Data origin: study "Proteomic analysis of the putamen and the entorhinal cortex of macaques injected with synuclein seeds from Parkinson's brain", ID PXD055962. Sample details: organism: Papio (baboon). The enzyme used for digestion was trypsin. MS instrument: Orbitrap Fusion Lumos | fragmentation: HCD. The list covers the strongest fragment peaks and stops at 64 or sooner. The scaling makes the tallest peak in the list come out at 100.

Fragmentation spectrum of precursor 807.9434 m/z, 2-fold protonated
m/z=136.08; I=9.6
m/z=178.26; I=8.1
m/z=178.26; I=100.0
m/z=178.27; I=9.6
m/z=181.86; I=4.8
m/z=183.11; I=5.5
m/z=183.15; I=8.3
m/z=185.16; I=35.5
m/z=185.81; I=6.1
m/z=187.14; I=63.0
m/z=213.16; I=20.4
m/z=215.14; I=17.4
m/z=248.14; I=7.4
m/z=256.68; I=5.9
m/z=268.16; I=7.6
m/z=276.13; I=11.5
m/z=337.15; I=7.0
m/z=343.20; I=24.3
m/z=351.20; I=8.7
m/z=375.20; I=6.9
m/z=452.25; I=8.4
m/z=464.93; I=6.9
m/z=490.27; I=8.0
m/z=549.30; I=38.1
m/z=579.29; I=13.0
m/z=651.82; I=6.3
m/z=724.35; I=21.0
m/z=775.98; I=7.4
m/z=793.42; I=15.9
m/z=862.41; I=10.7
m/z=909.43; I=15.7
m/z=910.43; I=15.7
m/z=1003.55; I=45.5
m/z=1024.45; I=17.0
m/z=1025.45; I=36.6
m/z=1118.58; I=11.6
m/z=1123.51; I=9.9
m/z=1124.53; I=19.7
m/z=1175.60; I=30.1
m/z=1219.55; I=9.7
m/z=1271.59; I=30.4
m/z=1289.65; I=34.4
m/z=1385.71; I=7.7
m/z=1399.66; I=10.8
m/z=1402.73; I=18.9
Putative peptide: LVINGS(fo)PITIFQER
Chance of being right: 0.90
PTMs: formylation on S6
Chemical formula: C73H119N19O22
Calculated monoisotopic mass: 1613.8777 Da
Backbone bonds with an ion: 7 of 13
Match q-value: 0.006
Neutral mass: 1613.872 Da
Residues the ladder does not order: L1-V2, P7-I8, T9-I10, F11-R14
Explained peaks: 185.16 a2, 213.16 b2, 490.27 internal-TIFQ, 579.29 y4, 793.42 y6, 1003.55 y8, 1118.58 y9, 1175.60 y10, 1289.65 y11, 1385.71 y12-NH3, 1402.73 y12